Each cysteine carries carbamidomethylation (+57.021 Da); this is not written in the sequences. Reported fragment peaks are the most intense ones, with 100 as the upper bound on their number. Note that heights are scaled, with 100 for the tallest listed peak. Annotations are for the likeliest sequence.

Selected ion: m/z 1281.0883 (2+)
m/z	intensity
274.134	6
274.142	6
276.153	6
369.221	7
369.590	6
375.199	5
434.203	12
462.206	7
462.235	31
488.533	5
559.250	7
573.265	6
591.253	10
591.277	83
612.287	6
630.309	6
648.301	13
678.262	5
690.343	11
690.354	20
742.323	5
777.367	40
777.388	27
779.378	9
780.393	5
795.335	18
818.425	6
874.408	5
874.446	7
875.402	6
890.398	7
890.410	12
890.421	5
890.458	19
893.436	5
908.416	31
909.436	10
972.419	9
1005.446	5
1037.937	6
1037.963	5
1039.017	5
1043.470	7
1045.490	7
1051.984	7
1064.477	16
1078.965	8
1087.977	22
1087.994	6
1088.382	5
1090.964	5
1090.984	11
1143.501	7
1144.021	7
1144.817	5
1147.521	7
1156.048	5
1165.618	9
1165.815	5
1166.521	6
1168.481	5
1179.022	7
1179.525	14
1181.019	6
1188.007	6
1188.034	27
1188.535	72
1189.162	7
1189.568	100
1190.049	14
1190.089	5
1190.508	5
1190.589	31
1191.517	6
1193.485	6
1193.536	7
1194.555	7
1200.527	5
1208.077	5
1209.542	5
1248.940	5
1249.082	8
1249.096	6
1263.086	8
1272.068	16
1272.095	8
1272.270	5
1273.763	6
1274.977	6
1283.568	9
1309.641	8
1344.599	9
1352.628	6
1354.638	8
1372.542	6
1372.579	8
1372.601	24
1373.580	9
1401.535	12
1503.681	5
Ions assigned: 276.153 (y2 +EK); 462.235 (y3 +W); 591.277 (y4 +E); 690.343 (y5 +V); 777.388 (y6 +S); 890.458 (y7 +I); 1189.568 (y10 +PSD); 1352.628 (y11 +Y); 1087.977 (y18^2); 1188.034 (y20^2 +SL); 274.142 (b3 +SVS); 648.301 (b6 +LTC); 795.335 (b7 +M[+15.9949]); 908.416 (b8 +I); 1005.446 (b9 +N[-17.0265]); 1209.542 (b11 +GF); 1372.601 (b12 +Y); 573.265 (y4-H2O); 875.402 (y15-NH3^2); 1078.965 (y18-H2O^2); 1179.022 (y20-H2O^2); 1179.525 (y20-NH3^2); 369.221 (b4-H2O); 890.410 (b8-H2O); 1191.517 (b11-H2O); 1344.599 (a12); 1249.082 (prec-CH4SO^2); 1272.068 (prec-H2O^2); 1188.535 (y20^2+i)
Sequences that fit:
  SVSLTCM[+15.9949]IN[-17.0265]GFYPSDISVEWEK, moderate, 70%

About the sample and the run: Taxonomy: Candidatus Lokiarchaeum ossiferum. The sample: material: formaldehyde-crosslinked cell lysate; treatment: anti-Lokiactin antibody pull-down; extract: immunoprecipitation, on-bead digest. Proteolysis was carried out with trypsin. Tandem mass spectra were obtained on timsTOF HT.